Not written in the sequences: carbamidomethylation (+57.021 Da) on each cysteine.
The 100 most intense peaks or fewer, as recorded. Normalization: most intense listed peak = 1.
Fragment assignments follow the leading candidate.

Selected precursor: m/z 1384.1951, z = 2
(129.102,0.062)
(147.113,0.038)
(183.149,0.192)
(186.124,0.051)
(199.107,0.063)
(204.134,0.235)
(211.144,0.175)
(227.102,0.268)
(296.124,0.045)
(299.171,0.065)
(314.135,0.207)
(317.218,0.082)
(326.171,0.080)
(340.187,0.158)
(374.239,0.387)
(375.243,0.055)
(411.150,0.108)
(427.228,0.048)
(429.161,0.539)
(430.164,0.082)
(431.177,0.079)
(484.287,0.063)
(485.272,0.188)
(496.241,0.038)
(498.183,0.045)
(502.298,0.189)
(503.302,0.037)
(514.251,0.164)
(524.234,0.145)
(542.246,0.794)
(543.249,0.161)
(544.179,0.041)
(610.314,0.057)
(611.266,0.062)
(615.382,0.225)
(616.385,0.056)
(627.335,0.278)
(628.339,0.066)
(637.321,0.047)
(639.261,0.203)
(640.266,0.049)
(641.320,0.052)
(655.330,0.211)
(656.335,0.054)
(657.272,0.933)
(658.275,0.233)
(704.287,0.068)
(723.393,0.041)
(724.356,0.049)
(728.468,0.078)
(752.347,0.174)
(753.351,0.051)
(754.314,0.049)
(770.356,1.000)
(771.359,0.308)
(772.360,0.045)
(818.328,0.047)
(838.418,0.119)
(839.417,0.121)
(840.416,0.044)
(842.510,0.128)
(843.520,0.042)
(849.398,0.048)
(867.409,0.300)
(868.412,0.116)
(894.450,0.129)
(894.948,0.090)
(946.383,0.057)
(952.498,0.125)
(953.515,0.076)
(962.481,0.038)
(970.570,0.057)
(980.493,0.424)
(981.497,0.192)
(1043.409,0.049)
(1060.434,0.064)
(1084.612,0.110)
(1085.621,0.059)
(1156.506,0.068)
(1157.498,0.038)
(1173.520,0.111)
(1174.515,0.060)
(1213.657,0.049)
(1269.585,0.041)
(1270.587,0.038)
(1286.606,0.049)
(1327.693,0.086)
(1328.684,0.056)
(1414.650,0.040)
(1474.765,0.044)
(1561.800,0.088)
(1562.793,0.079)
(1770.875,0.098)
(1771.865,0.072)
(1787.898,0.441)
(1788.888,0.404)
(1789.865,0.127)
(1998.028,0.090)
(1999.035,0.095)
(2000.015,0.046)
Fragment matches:
- y1 +K, 147.113
- y2 +G, 204.134
- y3 +I, 317.218
- y4 +G, 374.239
- y5 +Q, 502.298
- y6 +L, 615.382
- y7 +L, 728.468
- y8 +N, 842.510
- y9 +Q, 970.570
- y10 +N, 1084.612
- y11 +E, 1213.657
- y12 +N, 1327.693
- y13 +F, 1474.765
- y14 +S, 1561.800
- y16 +PE, 1787.898
- y16²⁺, 894.450
- y18 +PI, 1998.028
- b2 +IP, 211.144
- b3 +E, 340.187
- b5 +SD, 542.246
- b6 +I, 655.330
- b7 +D, 770.356
- b8 +P, 867.409
- b9 +I, 980.493
- y1-H2O, 129.102
- y2-H2O, 186.124
- y5-NH3, 485.272
- y16-NH3, 1770.875
- b5-H2O, 524.234
- b6-H2O, 637.321
- b7-H2O, 752.347
- b8-H2O, 849.398
- b9-H2O, 962.481
- a2, 183.149
- a5, 514.251
- a6, 627.335
- a8, 839.417
- a9, 952.498
- internal-PE-CO, 199.107
- internal-PE, 227.102
- internal-PES-H2O, 296.124
- internal-LQG, 299.171
- internal-PES, 314.135
- internal-IDP, 326.171
- internal-PESD, 429.161
- internal-SDID, 431.177
- internal-PESDID, 657.272
- internal-PESFNE, 704.287
- y4 isotope, 375.243
- internal-PESD isotope, 430.164
- y5 isotope, 503.302
- b5 isotope, 543.249
- y6 isotope, 616.385
- a6 isotope, 628.339
- b6 isotope, 656.335
- internal-PESDID isotope, 658.275
- b7-H2O isotope, 753.351
- b7 isotope, 771.359
- b7 2nd isotope, 772.360
- a8 isotope, 840.416
- y8 isotope, 843.520
- b8 isotope, 868.412
- y16²⁺ isotope, 894.948
- b9 isotope, 981.497
- y10 isotope, 1085.621
- y14 isotope, 1562.793
- y16-NH3 isotope, 1771.865
- y16 isotope, 1788.888
- y18 isotope, 1999.035
Suggested sequence: IPESDIDPIPESFNENQNLLQGIGK (near certain, 99%)
Formula: C121H191N31O43 | Monoisotopic mass: 2766.3712 Da | Explained intensity: 86% | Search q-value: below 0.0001 | Order taken from the database: I1-P2, S4-D5, P10-E11

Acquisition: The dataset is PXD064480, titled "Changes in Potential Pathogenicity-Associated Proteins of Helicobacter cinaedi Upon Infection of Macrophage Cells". The biological material was derived from Helicobacter cinaedi CCUG 18818 = ATCC BAA-847. Sample details: strain: ATCC BAA-847. The enzyme used for digestion was trypsin. Acquisition was done on Q Exactive HF.